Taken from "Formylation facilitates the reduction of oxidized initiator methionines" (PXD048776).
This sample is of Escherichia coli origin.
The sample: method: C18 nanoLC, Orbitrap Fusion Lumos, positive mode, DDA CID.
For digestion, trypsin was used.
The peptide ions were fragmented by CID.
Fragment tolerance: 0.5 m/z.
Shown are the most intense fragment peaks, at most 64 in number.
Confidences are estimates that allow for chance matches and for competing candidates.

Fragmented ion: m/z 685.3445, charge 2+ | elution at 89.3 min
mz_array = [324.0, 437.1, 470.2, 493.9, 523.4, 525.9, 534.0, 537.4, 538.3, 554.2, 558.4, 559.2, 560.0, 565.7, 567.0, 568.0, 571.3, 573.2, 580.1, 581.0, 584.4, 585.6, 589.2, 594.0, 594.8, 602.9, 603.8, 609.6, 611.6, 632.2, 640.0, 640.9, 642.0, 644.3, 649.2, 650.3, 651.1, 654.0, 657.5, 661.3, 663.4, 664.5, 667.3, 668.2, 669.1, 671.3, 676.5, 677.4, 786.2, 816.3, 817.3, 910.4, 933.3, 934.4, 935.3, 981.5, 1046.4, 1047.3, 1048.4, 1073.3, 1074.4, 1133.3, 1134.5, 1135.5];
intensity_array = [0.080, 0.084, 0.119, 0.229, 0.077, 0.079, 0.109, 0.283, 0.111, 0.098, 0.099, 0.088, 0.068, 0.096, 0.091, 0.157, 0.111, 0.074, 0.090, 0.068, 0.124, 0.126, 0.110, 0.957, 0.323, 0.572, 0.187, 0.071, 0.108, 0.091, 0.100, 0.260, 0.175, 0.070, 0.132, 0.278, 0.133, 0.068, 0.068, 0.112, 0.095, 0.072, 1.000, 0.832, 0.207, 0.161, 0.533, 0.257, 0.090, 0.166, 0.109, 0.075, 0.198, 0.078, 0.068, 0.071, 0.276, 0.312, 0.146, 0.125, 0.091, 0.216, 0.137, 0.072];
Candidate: KLNM(ox)GPEFLSAF [very likely, 90%]; else KLNMGP(ox)EFLSAF [long shot, 10%]
Elemental formula: C63H96N14O18S; Calculated monoisotopic mass: 1368.6748 Da; Share of listed intensity explained: 20%; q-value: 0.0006; Protein: Aspartate-semialdehyde dehydrogenase (asd, P0A9R0); Position in protein: 334-345; Protein's organism: Escherichia coli; Order not shown by the fragments: K1-E7
Ions assigned (top candidate):
324.0  y3
437.1  y4
584.4  y5
786.2  b7
933.3  b8
1046.4  b9
1133.3  b10
602.9  b11++
676.5  precursor-H2O++
934.4  b8 isotope
1134.5  b10 isotope